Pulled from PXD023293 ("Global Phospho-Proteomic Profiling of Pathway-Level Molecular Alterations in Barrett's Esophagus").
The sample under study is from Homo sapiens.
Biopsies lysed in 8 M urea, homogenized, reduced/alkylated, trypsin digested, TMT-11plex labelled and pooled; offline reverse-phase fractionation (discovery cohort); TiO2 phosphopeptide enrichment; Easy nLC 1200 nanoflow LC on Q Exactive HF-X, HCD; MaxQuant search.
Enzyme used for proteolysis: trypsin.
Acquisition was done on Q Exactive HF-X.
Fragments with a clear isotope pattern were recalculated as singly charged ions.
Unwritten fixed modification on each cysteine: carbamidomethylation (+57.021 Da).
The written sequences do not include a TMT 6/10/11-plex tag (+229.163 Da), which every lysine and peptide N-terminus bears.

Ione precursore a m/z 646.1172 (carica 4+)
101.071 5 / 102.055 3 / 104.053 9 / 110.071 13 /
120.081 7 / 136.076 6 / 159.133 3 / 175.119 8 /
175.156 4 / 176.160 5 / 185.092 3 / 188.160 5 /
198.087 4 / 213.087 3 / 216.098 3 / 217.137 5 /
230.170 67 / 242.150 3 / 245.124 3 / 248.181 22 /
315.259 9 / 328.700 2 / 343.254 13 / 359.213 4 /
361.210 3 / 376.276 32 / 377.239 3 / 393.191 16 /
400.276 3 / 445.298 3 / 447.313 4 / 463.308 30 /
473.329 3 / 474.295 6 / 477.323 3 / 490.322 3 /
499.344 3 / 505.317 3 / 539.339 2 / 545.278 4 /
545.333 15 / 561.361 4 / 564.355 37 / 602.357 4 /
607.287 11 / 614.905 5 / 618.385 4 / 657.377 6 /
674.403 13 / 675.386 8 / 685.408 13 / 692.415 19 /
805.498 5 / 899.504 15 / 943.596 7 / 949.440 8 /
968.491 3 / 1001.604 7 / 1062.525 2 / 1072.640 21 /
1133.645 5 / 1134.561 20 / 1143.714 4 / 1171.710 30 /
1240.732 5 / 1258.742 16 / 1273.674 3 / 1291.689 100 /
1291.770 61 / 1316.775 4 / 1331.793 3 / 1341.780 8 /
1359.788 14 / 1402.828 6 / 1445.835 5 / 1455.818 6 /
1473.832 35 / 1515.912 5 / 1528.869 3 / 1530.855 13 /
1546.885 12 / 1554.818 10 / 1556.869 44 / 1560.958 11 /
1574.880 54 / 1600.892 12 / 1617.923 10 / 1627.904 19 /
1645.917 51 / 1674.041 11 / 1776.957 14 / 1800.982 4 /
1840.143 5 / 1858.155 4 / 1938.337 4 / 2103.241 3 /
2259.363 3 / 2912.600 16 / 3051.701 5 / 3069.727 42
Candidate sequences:
  ELNKEVSTNTAMIQTSK 0.99
Modified residues: only the fixed ones | Calculated mass: 2580.4401 Da | Error: -0.2 ppm | Backbone bonds with an ion: 14 of 16 | Protein's organism: Homo sapiens | Precursor neutral mass: 2580.440 Da | Termini: one end was not made by the enzyme | Residues whose order the peaks leave open: L2-K4
Assignments: y1 = 376.276; y2 = 463.308; y3 = 564.355; y4 = 692.415; y5 = 805.498; b1 = 359.213; b4 = 943.596; b5 = 1072.640; b6 = 1171.710; b7 = 1258.742; b8 = 1359.788; b9 = 1473.832; b10 = 1574.880; b11 = 1645.917; b12 = 1776.957; y2-H2O = 445.298; y4-H2O = 674.403; y4-NH3 = 675.386; b7-H2O = 1240.732; b8-H2O = 1341.780; b9-H2O = 1455.818; b10-H2O = 1556.869; b11-H2O = 1627.904; a6 = 1143.714; a8 = 1331.793; a9 = 1445.835; a10 = 1546.885; a11 = 1617.923; imm. Q = 101.071; imm. E = 102.055; imm. M = 104.053; whole tag = 230.170